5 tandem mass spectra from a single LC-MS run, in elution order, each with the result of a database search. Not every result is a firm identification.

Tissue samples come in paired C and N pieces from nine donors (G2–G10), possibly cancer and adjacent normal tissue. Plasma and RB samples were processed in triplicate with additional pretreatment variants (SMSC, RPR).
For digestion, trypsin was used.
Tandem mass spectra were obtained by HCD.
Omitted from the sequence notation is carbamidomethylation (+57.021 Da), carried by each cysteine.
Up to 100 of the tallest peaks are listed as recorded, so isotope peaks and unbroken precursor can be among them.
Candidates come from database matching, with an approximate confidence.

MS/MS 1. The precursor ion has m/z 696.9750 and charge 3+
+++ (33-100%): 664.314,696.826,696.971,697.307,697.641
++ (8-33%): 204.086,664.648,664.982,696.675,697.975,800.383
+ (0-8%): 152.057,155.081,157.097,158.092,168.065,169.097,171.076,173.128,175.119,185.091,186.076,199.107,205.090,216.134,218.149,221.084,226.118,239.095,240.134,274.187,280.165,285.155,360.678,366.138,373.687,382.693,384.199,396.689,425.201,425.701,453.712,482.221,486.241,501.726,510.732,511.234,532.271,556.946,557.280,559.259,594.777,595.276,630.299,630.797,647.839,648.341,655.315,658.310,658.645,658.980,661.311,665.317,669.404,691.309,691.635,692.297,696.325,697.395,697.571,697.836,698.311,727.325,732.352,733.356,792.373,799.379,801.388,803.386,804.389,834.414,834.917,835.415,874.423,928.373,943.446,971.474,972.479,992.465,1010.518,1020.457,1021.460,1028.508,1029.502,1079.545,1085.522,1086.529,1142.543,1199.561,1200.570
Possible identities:
#1 TGS(+79.97)RPSSHGGGGPAAAEEEVR | 40%
#2 TGSRPSS(+79.97)HGGGGPAAAEEEVR | 20%
#3 TGSRPS(+79.97)SHGGGGPAAAEEEVR | 20%
#4 T(+79.97)GSRPSSHGGGGPAAAEEEVR | 15%
Peak identities for the leading candidate: precursor 3+ M+1 (697.307), precursor 3+ (696.971), precursor 3+ M+2 (697.641), precursor-H3PO4 3+ (664.314), precursor-H3PO4 3+ M+1 (664.648), precursor-H3PO4 3+ M+2 (664.982), precursor 3+ M+3 (697.975), b12-H3PO4 2+ (510.732), y7 (803.386), precursor-H3PO4 3+ M+3 (665.317), y6 (732.352), y2 (274.187), y1 (175.119), b14-H3PO4 2+ (594.777), y13 (1199.561), b12-H3PO4 2+ M+1 (511.234), y8 (874.423), y7 M+1 (804.389), b9-H3PO4 2+ (425.201), y12 (1142.543), internal-PS (185.091), y9 (971.474), y9 2+ (486.241), y6 M+1 (733.356), b7-H3PO4 (655.315), b15-H3PO4 2+ (630.299), b8-H3PO4 (792.373), y13 M+1 (1200.570), b8-H3PO4 2+ (396.689), b10-H3PO4 2+ (453.712), y5 (661.311), b12-H3PO4 (1020.457), y4 (532.271), b12-H3PO4 M+1 (1021.460), y10 (1028.508), y11 (1085.522), y9 M+1 (972.479), b11-H3PO4 2+ (482.221), b9-H3PO4 2+ M+1 (425.701), y10 M+1 (1029.502), b4-H3PO4 (384.199), internal-PA (169.097), b13-H3PO4 2+ (559.259), internal-PS-CO (157.097), internal-PAA (240.134), y11 M+1 (1086.529), internal-GP (155.081), y1-NH3 (158.092), b14-H3PO4 2+ M+1 (595.276), b15-H3PO4 2+ M+1 (630.797), internal-GPA (226.118)

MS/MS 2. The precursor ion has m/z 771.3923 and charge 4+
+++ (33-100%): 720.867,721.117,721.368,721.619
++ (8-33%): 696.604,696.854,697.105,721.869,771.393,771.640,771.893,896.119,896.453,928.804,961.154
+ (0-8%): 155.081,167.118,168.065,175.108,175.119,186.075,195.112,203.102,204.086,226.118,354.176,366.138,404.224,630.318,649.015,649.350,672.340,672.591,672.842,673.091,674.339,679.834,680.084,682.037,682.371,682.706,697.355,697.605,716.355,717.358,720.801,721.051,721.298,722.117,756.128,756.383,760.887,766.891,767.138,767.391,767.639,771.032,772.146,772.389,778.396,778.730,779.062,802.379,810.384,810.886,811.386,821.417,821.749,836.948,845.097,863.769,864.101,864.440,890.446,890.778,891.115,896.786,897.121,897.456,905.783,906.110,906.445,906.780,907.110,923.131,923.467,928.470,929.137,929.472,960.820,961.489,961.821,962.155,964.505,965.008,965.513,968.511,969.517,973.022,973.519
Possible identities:
#1 TTPPPGAQCEVPASPQRPSRPGALPEQTR | 60%
#2 something else | 40%
Peak identities: y27 4+ M+1 (721.117), y27 4+ M+2 (721.368), y27 4+ (720.867), y27 4+ M+3 (721.619), precursor 4+ M+1 (771.640), y26 4+ M+1 (696.854), precursor 4+ M+2 (771.893), y25 3+ M+1 (896.453), precursor 4+ (771.393), y26 4+ M+2 (697.105), y26 4+ (696.604), y25 3+ (896.119), y27 3+ M+1 (961.154), y26 3+ M+1 (928.804), y25 3+ M+2 (896.786), y27 3+ M+2 (961.489), y26 3+ M+2 (929.137), precursor 4+ M+3 (772.146), y27 3+ (960.820), y26 3+ (928.470), y26 4+ M+3 (697.355), y18-NH3 2+ (964.505), y25 3+ M+3 (897.121), y27 3+ M+3 (961.821), precursor-NH3 4+ (767.138), y18-NH3 2+ M+1 (965.008), y21 3+ (778.396), y26 3+ M+3 (929.472), precursor-NH3 4+ M+1 (767.391), y24 3+ M+1 (864.101), b2 (203.102), y21 3+ M+1 (778.730), y24 3+ (863.769), a2 (175.108), y18 3+ M+1 (649.350), y1 (175.119), y18 3+ (649.015), y19 3+ M+1 (682.371), y9 (968.511), y18 2+ (973.022), y21 3+ M+2 (779.062), y24 3+ M+2 (864.440), y19 3+ (682.037), precursor-H2O 4+ (766.891), y18 2+ M+1 (973.519), y15-NH3 2+ (836.948), precursor-NH3 4+ M+2 (767.639), y18-NH3 2+ M+2 (965.513), y19 3+ M+2 (682.706), y5 (630.318), y3 (404.224), y9 M+1 (969.517)

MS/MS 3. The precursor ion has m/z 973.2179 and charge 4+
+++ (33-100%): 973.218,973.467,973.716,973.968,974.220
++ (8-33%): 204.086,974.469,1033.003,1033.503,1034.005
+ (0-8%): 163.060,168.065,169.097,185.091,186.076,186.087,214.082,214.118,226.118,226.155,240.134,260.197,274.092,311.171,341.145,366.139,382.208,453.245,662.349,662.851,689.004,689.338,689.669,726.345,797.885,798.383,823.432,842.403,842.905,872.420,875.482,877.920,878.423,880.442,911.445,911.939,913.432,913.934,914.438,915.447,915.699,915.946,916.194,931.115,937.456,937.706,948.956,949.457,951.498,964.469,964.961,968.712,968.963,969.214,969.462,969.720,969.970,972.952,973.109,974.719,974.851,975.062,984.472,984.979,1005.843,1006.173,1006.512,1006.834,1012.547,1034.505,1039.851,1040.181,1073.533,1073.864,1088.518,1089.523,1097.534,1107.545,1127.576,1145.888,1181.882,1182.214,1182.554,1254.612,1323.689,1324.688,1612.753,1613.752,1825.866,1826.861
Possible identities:
#1 GSSPQN(+0.98)TTTPKPSVEGQQPAAAAACEPVDHAQSESILK | 80%
#2 GSSPQ(+0.98)NTTTPKPSVEGQQPAAAAACEPVDHAQSESILK | 10%
Peak identities for the leading candidate: precursor 4+ M+1 (973.467), precursor 4+ M+2 (973.716), precursor 4+ M+3 (973.968), precursor 4+ (973.218), b21 2+ M+1 (1033.503), b21 2+ (1033.003), b21 2+ M+2 (1034.005), b18 2+ M+1 (913.934), b18 2+ (913.432), b21 2+ M+3 (1034.505), y35 4+ M+2 (915.946), y20 3+ M+1 (689.338), y12 (1323.689), precursor-NH3 4+ M+1 (969.214), internal-PAA (240.134), precursor-NH3 4+ (968.963), internal-PQN(+0.98) (341.145), y35 4+ M+1 (915.699), precursor-NH3 4+ M+2 (969.462), y12 M+1 (1324.688), y20 3+ (689.004), internal-PAAA (311.171), y35 4+ M+3 (916.194), y18 2+ M+1 (949.457), b18 2+ M+2 (914.438), precursor-NH3 4+ M+3 (969.720), y16 2+ (877.920), y29 3+ M+1 (1006.173), internal-PAAAA (382.208), y16 2+ M+1 (878.423), y18 2+ (948.956), y2 (260.197), y29 3+ M+2 (1006.512), y12 2+ M+1 (662.851), y12 2+ (662.349), y14-H2O 2+ (797.885), y15 2+ M+1 (842.905), y35 4+ (915.447), y9 (1012.547), y15 2+ (842.403), y14-H2O 2+ M+1 (798.383), b18 (1825.866), y19 2+ (984.472), y20 3+ M+2 (689.669), precursor-H2O 4+ (968.712), y19 2+ M+1 (984.979), internal-PAAAAA (453.245), b18 M+1 (1826.861), y14 (1612.753), b3-H2O (214.082), y21-NH3 2+ (1088.518), y10 (1127.576), y8 (875.482), y29 3+ (1005.843), y14 M+1 (1613.752), internal-AAA (214.118)

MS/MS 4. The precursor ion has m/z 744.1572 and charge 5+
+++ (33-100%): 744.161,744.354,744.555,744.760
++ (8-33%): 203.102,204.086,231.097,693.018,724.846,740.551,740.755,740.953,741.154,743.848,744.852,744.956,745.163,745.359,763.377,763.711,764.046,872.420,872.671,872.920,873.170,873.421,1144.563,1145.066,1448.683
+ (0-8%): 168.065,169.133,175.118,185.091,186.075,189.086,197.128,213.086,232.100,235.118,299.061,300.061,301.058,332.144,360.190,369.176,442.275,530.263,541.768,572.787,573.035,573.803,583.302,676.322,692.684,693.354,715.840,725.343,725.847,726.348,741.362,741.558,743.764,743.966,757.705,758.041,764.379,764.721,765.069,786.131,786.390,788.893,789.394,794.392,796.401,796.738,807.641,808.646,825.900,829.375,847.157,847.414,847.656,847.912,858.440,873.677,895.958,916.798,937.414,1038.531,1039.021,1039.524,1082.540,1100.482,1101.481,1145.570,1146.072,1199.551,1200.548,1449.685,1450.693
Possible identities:
#1 TETSASPHCPVYVPDPTSTIKPGPN(+0.98)SHNSNTPGIR | 85%
#2 something else | 15%
Calculated mass: 3715.7537 Da | Error: -1.1 ppm | Residues whose order the peaks leave open: T1-E2, S4-Y12, P14-D15, P16-S18, T19-I20, G23-N25, S26-H27, N28-T31, P32-I34
Peak identities: precursor 5+ (744.161), b2 (231.097), precursor-NH3 5+ (740.755), a2 (203.102), y22 3+ (763.377), precursor-NH3 5+ M+1 (740.953), y22 3+ M+1 (763.711), precursor-NH3 5+ M+2 (741.154), precursor-H2O 5+ (740.551), y20 3+ M+1 (693.018), y22 2+ M+1 (1145.066), y22 2+ (1144.563), y22 3+ M+2 (764.046), y14 (1448.683), y14 2+ (724.846), y14 2+ M+1 (725.343), y14 M+1 (1449.685), y20 3+ (692.684), b2-H2O (213.086), y20 3+ M+2 (693.354), internal-SP (185.091), y20 2+ (1038.531), y22 2+ M+2 (1145.570), y1 (175.118), y15 2+ M+1 (789.394), y22 3+ M+3 (764.379), y8 (858.440), y4 (442.275), y15 2+ (788.893), y10 (1082.540), internal-PV (197.128), y14 2+ M+2 (725.847), y23 3+ (796.401), y22 2+ M+3 (1146.072), b3 (332.144), internal-PV-CO (169.133), internal-PVY (360.190), y10 2+ (541.768), internal-PH (235.118), internal-TS (189.086), y14-H2O 2+ (715.840), y23 3+ M+1 (796.738), y13 2+ (676.322), y17 2+ (895.958), y14 2+ M+3 (726.348), y14 M+2 (1450.693), b2 M+1 (232.100)

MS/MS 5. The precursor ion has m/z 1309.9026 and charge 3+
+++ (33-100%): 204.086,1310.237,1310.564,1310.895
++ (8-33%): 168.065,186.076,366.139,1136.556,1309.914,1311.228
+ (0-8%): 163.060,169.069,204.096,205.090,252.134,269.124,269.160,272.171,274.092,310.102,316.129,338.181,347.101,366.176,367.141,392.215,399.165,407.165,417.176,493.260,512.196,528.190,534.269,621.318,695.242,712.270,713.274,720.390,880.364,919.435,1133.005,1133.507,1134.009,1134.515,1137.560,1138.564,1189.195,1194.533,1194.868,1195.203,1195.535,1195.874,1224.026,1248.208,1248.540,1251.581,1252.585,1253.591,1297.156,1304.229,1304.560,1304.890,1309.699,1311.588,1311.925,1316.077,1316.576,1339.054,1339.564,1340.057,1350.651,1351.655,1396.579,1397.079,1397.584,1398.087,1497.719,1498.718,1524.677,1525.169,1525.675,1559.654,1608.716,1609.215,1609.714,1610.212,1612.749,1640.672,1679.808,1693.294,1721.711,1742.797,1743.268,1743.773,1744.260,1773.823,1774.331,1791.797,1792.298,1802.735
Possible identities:
#1 ADCPPGNPAPTSNHGPDATEAEEDFVDPW(+31.99)TVQTSSAK | 90%
Calculated mass: 3926.6813 Da | Error: +1.2 ppm | Residues whose order the peaks leave open: A1-C3, P4-N7, P8-A9, P10-E23, P28-T30, S34-K37
Peak identities: y10 (1136.556), y10 M+1 (1137.560), y30 2+ M+1 (1609.215), y34 3+ M+1 (1194.868), y11 (1251.581), internal-PPGN (366.176), y30 2+ M+2 (1609.714), y11 M+1 (1252.585), y34 3+ M+2 (1195.203), y28 2+ M+1 (1525.169), b27 2+ M+1 (1397.079), y30 2+ (1608.716), b3 (347.101), b7 (712.270), y34 3+ M+3 (1195.535), y6 (621.318), y28 2+ M+2 (1525.675), y34 3+ (1194.533), y30 2+ M+3 (1610.212), internal-PGN (269.124), b27 2+ M+2 (1397.584), b26 2+ M+1 (1339.564), y5 (493.260), y12 (1350.651), b27 2+ (1396.579), y10 M+2 (1138.564), b26 2+ M+2 (1340.057), internal-PPG (252.134), y4 (392.215), y13 (1497.719), precursor-NH3 3+ M+1 (1304.560), b26 2+ (1339.054), internal-PW(+31.99)T-H2O (399.165), y7 (720.390), y28 2+ (1524.677), precursor-NH3 3+ (1304.229), y13 M+1 (1498.718), precursor-NH3 3+ M+2 (1304.890), b27 2+ M+3 (1398.087), b7-NH3 (695.242), b7 M+1 (713.274), y12 M+1 (1351.655), y14 (1612.749), b9 (880.364), y24-H2O 2+ M+1 (1316.576), internal-PPGNPA (534.269), y11 M+2 (1253.591), internal-PW(+31.99)T (417.176), y24-H2O 2+ (1316.077), internal-HGPD (407.165)